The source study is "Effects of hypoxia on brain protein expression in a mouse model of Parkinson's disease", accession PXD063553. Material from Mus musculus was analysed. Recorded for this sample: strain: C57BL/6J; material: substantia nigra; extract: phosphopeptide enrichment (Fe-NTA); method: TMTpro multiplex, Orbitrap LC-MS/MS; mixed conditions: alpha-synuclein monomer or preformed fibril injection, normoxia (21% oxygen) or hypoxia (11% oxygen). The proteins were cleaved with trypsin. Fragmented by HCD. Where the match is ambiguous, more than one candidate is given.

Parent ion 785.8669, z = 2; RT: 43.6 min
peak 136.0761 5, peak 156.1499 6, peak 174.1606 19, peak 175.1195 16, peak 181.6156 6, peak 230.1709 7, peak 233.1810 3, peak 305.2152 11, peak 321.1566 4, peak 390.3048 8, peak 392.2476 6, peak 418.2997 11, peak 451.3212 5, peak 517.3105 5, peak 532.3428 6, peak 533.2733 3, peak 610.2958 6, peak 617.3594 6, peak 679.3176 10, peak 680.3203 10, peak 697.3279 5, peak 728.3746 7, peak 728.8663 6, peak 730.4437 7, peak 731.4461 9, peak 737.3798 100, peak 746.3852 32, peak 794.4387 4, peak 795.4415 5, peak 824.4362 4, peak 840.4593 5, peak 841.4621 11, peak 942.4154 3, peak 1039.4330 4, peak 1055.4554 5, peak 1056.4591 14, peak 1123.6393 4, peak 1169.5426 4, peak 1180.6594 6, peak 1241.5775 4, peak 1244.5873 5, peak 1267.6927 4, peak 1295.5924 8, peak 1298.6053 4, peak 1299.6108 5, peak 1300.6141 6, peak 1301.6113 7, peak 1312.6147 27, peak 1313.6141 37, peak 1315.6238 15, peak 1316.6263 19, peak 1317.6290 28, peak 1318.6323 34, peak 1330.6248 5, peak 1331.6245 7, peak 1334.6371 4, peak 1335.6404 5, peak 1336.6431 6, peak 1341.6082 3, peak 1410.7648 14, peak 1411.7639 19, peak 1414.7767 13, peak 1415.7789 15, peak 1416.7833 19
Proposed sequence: (tmtpro)-INFDS(ph)NSAYR
Estimated confidence: probable, 85%
Not ruled out: something unlisted [unlikely, 15%]
PTMs: a TMTpro tag on the N-terminus and phosphorylation on S5 | Monoisotopic mass: 1569.7149 Da | Matched intensity: 12% | Bonds covered: 5 of 9 | Source protein: Succinate--CoA ligase [ADP-forming] subunit beta, mitochondrial (Sucla2, Q9Z2I9) | Location: 275-284 | Species: Mus musculus | Order taken from the database: F3-D4, N6-Y9
Fragment assignments: y(1) 175.1195; y(5) 610.2958; b(1) 418.2997; b(2) 532.3428; b(4) 794.4387; y(2)-NH3 321.1566; y(6)-H3PO4 679.3176; y(9)-H3PO4 1055.4554; a(1) 390.3048; Imm-Y 136.0761; whole tag 305.2152
Another precursor seems to contribute: (tmtpro)-SGPALPPEGTLAR, charge 2, m/z 785.45; its peaks: y(5) 517.3105; b(4) 617.3594; b(5) 730.4437; y(8) 840.4593